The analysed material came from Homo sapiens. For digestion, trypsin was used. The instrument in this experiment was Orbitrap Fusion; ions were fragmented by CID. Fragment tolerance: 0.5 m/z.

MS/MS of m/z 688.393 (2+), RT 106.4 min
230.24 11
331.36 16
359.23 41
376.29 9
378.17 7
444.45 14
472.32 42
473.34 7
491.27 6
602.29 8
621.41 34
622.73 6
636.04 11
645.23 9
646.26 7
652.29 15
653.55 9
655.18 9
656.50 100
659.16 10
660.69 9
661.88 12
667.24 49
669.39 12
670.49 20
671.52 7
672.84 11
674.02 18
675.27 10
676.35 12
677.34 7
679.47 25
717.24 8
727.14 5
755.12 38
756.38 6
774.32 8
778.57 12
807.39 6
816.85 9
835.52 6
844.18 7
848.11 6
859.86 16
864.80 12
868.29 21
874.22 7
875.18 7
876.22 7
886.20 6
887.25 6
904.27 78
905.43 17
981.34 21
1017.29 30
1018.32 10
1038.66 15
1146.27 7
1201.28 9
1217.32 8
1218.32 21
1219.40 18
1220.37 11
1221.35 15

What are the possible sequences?
1. (tmt)-ELPGELLGYR (prob. 99%)

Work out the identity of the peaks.
359.23 -> b(1); 472.32 -> b(2); 473.34 -> b(2) isotope; 621.41 -> y(5); 679.47 -> p-H2O 2+; 727.14 -> a(5); 755.12 -> b(5); 807.39 -> y(7); 868.29 -> b(6); 886.20 -> y(8)-H2O; 887.25 -> y(8)-NH3; 904.27 -> y(8); 905.43 -> y(8) isotope; 981.34 -> b(7); 1017.29 -> y(9); 1018.32 -> y(9) isotope; 1201.28 -> b(9)

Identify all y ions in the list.
y5, y7, y8 and y9.

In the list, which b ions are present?
b1, b2, b5, b6, b7 and b9.